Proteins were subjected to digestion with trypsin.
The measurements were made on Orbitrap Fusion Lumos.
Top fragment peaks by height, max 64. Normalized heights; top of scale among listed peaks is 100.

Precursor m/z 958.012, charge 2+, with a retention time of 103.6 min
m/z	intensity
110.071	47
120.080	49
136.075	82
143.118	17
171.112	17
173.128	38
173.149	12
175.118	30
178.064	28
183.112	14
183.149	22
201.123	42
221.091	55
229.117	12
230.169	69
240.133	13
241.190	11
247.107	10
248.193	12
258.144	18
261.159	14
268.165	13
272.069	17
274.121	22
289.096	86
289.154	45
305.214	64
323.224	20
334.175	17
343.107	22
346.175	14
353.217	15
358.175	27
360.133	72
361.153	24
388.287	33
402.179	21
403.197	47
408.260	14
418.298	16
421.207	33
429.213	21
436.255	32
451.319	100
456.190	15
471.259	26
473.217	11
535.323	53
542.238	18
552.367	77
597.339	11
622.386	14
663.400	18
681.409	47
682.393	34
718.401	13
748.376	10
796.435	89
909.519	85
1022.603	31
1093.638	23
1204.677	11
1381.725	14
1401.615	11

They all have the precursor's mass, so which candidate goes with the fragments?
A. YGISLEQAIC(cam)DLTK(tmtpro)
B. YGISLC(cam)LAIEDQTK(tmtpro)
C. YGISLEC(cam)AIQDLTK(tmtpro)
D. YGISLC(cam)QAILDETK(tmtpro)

Choice D (YGISLC(cam)QAILDETK(tmtpro)).

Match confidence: 0.99
Matched peaks: 451.319 [y1], 796.435 [y4], 909.519 [y5], 136.075 [immonium Y], 552.367 [y2], 360.133 [int C(cam)QA], 305.214 [tag ion], 221.091 [b2], 403.197 [b4-18], 681.409 [y3], 421.207 [b4], 1022.603 [y6], 361.153 [int SLC(cam)], 1093.638 [y7], 402.179 [int LC(cam)Q], 258.144 [int GIS], 663.400 [y3-18], 334.175 [b3], 1381.725 [y9], 240.133 [int GIS-18], 473.217 [int LC(cam)QA], 1204.677 [y8-17]